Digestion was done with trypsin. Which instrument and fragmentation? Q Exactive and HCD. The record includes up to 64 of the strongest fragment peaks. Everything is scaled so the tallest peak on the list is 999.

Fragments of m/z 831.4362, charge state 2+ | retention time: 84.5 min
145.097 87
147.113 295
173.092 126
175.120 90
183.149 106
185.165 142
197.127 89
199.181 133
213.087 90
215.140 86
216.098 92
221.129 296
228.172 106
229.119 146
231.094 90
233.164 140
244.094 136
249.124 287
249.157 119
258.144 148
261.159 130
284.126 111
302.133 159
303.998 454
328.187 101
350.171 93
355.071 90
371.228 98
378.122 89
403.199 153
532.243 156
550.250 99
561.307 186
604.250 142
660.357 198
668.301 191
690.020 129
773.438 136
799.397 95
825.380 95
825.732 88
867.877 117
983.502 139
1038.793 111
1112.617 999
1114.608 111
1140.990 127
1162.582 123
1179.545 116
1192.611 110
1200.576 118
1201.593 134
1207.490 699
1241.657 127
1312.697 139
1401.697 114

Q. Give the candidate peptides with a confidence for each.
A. TFTAEPLEIGEVVEK
Est. probability: 0.99

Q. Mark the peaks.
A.
ion	m/z
y10	1112.617
a2	221.129
y1	147.113
b2	249.124
y6	660.357
TAE internal	302.133
b5-H2O	532.243
b4-H2O	403.199
y2-H2O	258.144
y12	1312.697
y7	773.438
y11	1241.657
TAE-H2O internal	284.126
EVV internal	328.187
b5	550.250
b3	350.171

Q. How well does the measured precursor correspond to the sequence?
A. The calculated m/z is 831.4353, so the error is +1.1 ppm.